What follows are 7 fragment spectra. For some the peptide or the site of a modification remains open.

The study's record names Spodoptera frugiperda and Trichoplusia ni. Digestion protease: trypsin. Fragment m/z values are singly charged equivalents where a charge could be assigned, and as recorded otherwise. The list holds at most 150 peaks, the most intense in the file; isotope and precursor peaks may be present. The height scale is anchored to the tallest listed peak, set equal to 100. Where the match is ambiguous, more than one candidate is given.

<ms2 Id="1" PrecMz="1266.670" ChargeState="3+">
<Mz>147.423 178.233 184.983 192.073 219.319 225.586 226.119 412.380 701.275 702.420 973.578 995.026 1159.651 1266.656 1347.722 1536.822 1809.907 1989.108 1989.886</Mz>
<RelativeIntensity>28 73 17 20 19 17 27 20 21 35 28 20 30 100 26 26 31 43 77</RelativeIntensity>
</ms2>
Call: DMKPEEILLLAEGQELPQVQTSTSSVTAVVQQVTK via the M+1 peak, 45%
Fragment annotation: y6 at 702.420, y9 at 973.578, y11 at 1159.651, y13 at 1347.722, b16 at 1809.907

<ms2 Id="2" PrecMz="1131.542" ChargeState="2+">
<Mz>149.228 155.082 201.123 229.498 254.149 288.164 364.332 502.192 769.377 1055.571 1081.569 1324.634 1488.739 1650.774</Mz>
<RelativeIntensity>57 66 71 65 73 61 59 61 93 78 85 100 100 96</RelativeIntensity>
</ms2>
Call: DLEPGVYYGWAQLDSGTVYK via the M+1 peak, 60%
Fragment annotation: internal-PG at 155.082, a2 at 201.123, internal-PGV at 254.149, y7 at 769.377, y10 at 1081.569, y12 at 1324.634, y14 at 1650.774

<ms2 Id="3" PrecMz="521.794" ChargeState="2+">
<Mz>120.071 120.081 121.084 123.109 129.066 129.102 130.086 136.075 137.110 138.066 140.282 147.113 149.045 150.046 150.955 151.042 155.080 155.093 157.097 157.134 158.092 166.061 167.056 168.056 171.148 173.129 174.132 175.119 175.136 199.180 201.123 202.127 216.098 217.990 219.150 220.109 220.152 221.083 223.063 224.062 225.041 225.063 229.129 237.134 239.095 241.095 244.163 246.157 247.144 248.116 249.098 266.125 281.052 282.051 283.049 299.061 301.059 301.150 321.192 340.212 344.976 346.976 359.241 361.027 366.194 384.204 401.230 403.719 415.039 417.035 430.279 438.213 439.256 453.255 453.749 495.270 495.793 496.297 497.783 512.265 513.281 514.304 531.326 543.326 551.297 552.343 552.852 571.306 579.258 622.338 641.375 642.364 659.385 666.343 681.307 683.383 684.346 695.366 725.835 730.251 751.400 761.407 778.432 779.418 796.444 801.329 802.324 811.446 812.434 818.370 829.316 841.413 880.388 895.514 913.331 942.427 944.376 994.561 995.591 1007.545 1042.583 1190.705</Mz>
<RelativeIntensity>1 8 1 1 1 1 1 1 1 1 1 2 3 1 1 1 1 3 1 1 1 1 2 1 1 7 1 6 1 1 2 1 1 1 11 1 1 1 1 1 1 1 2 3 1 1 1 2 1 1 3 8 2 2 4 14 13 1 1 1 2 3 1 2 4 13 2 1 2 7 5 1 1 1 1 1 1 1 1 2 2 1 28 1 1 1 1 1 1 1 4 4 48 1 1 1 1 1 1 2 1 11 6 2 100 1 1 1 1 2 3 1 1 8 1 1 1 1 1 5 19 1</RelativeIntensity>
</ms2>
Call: FVHQTAIAR, 99%
Intensity explained: 68%; Cleavage: one end was not made by the enzyme
Fragment annotation: imm F at 120.081, imm F M+1 at 121.084, y1-NH3 at 158.092, y1 at 175.119, a2 at 219.150, a2 M+1 at 220.152, internal-VH at 237.134, y2 at 246.157, b2 at 247.144, internal-HQ at 266.125, internal-QTA at 301.150, y6-H2O^2 at 321.192, y3 at 359.241, b3-H2O at 366.194, b3 at 384.204, y4 at 430.279, internal-HQTA at 438.213, y8-H2O^2 at 439.256, b4 at 512.265, p-NH3^2 at 513.281, y5-NH3 at 514.304, y5 at 531.326, y6-H2O at 641.375, y6-NH3 at 642.364, y6 at 659.385, b6-H2O at 666.343, b6 at 684.346, y7-H2O at 778.432, b7-H2O at 779.418, y7 at 796.444, y8 at 895.514, p at 1042.583

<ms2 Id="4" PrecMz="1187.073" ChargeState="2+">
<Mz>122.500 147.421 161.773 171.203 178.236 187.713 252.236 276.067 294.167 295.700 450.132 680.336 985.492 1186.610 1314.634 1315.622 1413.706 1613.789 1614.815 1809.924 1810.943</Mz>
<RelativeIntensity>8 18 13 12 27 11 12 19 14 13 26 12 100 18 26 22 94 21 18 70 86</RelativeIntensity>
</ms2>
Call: SSC[+57.0215]DIPVTVVNSQPQEDIVER via the M+1 peak, 90%
Intensity explained: 56%
Fragment annotation: internal-C[+57.0215]D at 276.067, b4 at 450.132, y8 at 985.492, y11 at 1314.634, y12 at 1413.706, y14 at 1613.789, y16 at 1809.924

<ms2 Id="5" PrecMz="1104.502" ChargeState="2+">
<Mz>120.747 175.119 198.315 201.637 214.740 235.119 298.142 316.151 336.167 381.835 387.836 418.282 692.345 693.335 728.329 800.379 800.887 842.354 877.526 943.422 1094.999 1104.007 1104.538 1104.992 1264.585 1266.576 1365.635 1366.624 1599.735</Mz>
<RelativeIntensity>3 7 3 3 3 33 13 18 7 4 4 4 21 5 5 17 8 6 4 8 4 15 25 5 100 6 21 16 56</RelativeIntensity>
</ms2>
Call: DTVYEPHTPSSVSDLSAMDR via the M+1 peak, 90%
Intensity explained: 78%
Fragment annotation: y1 at 175.119, internal-PH at 235.119, b3-H2O at 298.142, b3 at 316.151, internal-PHT at 336.167, y6 at 692.345, y15^2 at 800.379, y15^2 M+1 at 800.887, b7 at 842.354, b8 at 943.422, p-H2O^2 at 1094.999, p^2 at 1104.007, y12 at 1264.585, y13 at 1365.635, y15 at 1599.735

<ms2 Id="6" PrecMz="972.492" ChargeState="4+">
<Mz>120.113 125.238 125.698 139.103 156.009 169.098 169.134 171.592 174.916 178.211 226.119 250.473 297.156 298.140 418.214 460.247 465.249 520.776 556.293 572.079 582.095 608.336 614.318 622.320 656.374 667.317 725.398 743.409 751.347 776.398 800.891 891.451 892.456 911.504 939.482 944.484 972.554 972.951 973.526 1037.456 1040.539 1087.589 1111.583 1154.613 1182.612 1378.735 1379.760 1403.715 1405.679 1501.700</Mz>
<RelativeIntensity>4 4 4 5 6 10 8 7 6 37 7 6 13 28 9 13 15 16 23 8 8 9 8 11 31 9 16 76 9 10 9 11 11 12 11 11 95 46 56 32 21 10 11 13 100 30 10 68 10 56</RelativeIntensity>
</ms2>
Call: RVTEAVSPAEAAPVPDAPQLSVTVPAPAQPEVAT[+79.9663]PTDK, 85%
Intensity explained: 61%
Fragment annotation: internal-PA at 169.098, internal-PQ at 226.119, internal-APQ at 297.156, internal-PAE at 298.140, y4 at 460.247, internal-PAPAQ at 465.249, b10^2 at 520.776, b11^2 at 556.293, y6-H3PO4 at 614.318, internal-PDAPQL at 622.320, b6 at 656.374, y12^2 at 667.317, b7-H2O at 725.398, b7 at 743.409, y14^2 at 751.347, y15^2 at 800.891, b9 at 911.504, y9-H3PO4 at 939.482, y9 at 1037.456, b10 at 1040.539, b11 at 1111.583, b12 at 1182.612, b14 at 1378.735, y14-H3PO4 at 1403.715, y14 at 1501.700

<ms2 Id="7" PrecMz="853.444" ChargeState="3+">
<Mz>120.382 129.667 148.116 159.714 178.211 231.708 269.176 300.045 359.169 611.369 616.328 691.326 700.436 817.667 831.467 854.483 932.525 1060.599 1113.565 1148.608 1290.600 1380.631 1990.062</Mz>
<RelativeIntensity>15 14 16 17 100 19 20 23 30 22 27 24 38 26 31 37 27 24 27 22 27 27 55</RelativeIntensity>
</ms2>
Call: TKGDTIPGAN[+0.9840]GVIGESGATMAALNALK, 55%
Fragment annotation: b6 at 616.328, y7 at 700.436, y8 at 831.467, y9 at 932.525, y11 at 1060.599